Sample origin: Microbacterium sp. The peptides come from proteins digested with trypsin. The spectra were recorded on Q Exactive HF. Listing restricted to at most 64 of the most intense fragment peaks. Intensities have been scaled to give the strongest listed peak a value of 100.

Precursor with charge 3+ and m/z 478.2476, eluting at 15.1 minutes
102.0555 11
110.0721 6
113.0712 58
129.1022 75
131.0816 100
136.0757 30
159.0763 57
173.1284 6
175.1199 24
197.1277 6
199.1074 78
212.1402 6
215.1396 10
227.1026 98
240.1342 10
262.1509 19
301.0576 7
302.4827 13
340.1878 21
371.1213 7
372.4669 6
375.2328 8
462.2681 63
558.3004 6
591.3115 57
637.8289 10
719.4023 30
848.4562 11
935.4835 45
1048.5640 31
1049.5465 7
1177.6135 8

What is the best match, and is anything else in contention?
GTPELSEKESLSR - very strong

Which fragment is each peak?
175.1199 -> y1 +R | 262.1509 -> y2 +S | 375.2328 -> y3 +L | 462.2681 -> y4 +S | 591.3115 -> y5 +E | 719.4023 -> y6 +K | 848.4562 -> y7 +E | 935.4835 -> y8 +S | 1048.5640 -> y9 +L | 1177.6135 -> y10 +E | 637.8289 -> y11^2 +P | 159.0763 -> b2 +GT | 131.0816 -> a2 | 199.1074 -> TP internal | 227.1026 -> PE internal | 340.1878 -> PEL internal | 102.0555 -> Imm-E

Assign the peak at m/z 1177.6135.
The signal at m/z 1177.6135 is annotated y10: the last 10 residues (ELSEKESLSR), charge 1+.

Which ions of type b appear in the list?
b2.

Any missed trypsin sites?
1: after K8.

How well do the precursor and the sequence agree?
Expected m/z 478.2475; deviation +0.3 ppm.